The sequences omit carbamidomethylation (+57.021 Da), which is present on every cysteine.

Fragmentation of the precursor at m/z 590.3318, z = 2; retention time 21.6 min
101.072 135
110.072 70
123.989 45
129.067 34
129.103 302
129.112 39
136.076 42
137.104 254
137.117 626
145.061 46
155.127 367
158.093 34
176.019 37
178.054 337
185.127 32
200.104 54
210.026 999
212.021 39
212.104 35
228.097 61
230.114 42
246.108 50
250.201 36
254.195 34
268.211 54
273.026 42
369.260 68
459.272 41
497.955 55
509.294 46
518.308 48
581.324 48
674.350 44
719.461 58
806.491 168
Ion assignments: {"155.127": "y1+", "268.211": "y2+", "369.260": "y3+", "719.461": "y6+", "806.491": "y7+", "518.308": "y9++", "145.061": "b2+", "246.108": "b3+", "137.117": "y1-H2O+", "250.201": "y2-H2O+", "459.272": "y8-NH3++", "509.294": "y9-H2O++", "228.097": "b3-H2O+", "581.324": "precursor-H2O++", "101.072": "imm(Q)"}
Peptide: SGTQSDK[Label:13C(6)15N(2)]VTLK[Label:13C(6)15N(2)]
Estimated confidence: very high
Close rivals: n/a
PTMs: a heavy SILAC label on K7 and a heavy SILAC label on K11 | Formula: C36[13C]12H86N10[15N]4O19 | Mass error: +1.1 ppm | Bonds covered: 7 of 10 | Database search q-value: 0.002 | Observed mass: 1178.649 Da | Residues the ladder does not order: S1-G2, D6-V8

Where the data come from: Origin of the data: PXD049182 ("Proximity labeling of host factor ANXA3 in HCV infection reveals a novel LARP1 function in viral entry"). For digestion, trypsin was used. The peptide ions were fragmented by HCD; the mass spectrometer was Q Exactive.